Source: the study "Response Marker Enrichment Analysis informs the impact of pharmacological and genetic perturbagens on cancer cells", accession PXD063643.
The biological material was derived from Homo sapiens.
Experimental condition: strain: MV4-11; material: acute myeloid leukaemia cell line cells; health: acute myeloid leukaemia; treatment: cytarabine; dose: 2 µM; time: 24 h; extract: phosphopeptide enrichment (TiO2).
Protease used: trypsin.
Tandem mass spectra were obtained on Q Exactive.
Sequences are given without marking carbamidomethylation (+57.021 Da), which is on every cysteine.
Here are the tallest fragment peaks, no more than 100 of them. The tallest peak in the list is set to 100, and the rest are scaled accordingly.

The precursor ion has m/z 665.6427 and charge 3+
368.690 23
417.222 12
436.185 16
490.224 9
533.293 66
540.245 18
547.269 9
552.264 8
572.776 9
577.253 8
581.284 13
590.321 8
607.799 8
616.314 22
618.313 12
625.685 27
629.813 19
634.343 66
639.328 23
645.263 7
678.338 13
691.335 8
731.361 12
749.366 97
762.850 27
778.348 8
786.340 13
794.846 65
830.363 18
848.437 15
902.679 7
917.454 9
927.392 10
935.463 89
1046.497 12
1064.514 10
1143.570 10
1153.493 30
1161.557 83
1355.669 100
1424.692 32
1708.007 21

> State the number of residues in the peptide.
Its length is 18 residues.

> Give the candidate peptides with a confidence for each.
IACKS(+79.97)PPPESVDTPTSTK (prob. 99%)

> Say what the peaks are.
* 368.690 = b7-H3PO4++
* 417.222 = b8-H3PO4++
* 533.293 = y5+
* 572.776 = y11-NH3++
* 581.284 = y11++
* 629.813 = y12++
* 634.343 = y6+
* 639.328 = b6-H3PO4+
* 678.338 = y13++
* 731.361 = y7-H2O+
* 749.366 = y7+
* 848.437 = y8+
* 917.454 = y9-H2O+
* 935.463 = y9+
* 1046.497 = y10-H2O+
* 1064.514 = y10+
* 1161.557 = y11+
* 1355.669 = y13+
* 1424.692 = y14-H3PO4+

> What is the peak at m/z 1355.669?
Peak m/z 1355.669 -> y13+: the last 13 residues (PPPESVDTPTSTK), charge 1+.